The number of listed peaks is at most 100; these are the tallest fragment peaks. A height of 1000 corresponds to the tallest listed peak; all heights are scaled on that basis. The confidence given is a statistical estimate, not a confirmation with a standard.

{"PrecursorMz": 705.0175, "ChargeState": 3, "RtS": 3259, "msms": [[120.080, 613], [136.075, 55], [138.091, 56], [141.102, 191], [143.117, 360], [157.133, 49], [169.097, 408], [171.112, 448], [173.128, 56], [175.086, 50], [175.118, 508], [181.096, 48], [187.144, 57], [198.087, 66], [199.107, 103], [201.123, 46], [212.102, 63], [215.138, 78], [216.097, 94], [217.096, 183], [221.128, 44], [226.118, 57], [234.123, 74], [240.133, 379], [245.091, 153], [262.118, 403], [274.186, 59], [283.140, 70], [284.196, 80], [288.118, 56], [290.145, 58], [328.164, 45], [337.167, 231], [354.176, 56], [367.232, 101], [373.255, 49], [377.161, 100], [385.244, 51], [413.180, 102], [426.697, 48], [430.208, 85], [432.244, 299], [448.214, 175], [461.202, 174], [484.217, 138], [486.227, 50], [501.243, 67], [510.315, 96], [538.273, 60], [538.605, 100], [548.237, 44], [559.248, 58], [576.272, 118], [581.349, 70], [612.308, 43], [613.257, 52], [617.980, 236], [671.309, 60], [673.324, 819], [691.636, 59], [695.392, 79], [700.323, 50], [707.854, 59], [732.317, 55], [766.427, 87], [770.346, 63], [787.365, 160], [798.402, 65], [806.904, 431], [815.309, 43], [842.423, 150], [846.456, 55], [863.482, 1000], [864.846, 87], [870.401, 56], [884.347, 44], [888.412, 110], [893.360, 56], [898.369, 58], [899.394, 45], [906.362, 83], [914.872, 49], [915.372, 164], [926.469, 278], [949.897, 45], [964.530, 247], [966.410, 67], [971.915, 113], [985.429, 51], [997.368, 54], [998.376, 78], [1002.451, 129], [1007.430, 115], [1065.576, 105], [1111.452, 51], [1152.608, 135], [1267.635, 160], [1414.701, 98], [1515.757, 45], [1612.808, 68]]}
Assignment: FNPAAPTFDSTTPANAHVVR (confident)
Modified residues: none | Elemental formula: C94H141N27O29 | Theoretical neutral mass: 2112.0389 Da | Mass error: -3.9 ppm | Backbone bonds with an ion: 17 of 19 | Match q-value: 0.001 | Organism: Nitrososphaera viennensis
Interpreted peaks: 175.118: y1, 274.186: y2, 373.255: y3, 510.315: y4, 581.349: y5, 695.392: y6, 766.427: y7, 863.482: y8, 432.244: y8^2, 964.530: y9, 1065.576: y10, 1152.608: y11, 1267.635: y12, 1414.701: y13, 707.854: y13^2, 1515.757: y14, 1612.808: y15, 806.904: y15^2, 842.423: y16^2, 926.469: y18^2, 617.980: y18^3, 262.118: b2, 430.208: b4, 501.243: b5, 846.456: y8-NH3, 245.091: b2-NH3, 413.180: b4-NH3, 484.217: b5-NH3, 234.123: a2, 141.102: PA-CO internal, 169.097: PA internal, 171.112: PT-CO internal, 181.096: PT-H2O internal, 199.107: PT internal, 212.102: NP internal, 240.133: PAA internal, 283.140: NPA internal, 354.176: NPAA internal, 461.202: PTFD internal, 548.237: PTFDS internal, 120.080: immonium F

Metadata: Sample species: Nitrososphaera viennensis EN76. Experimental condition: strain: EN76; material: membrane protein complex (ammonia monooxygenase band); treatment: DSSO cross-linking; medium: freshwater medium with ammonium chloride and pyruvate, continuous culture; extract: DDM membrane extract, BN-PAGE band 7. The digestion used trypsin. How were the spectra acquired? On Q Exactive HF, using HCD.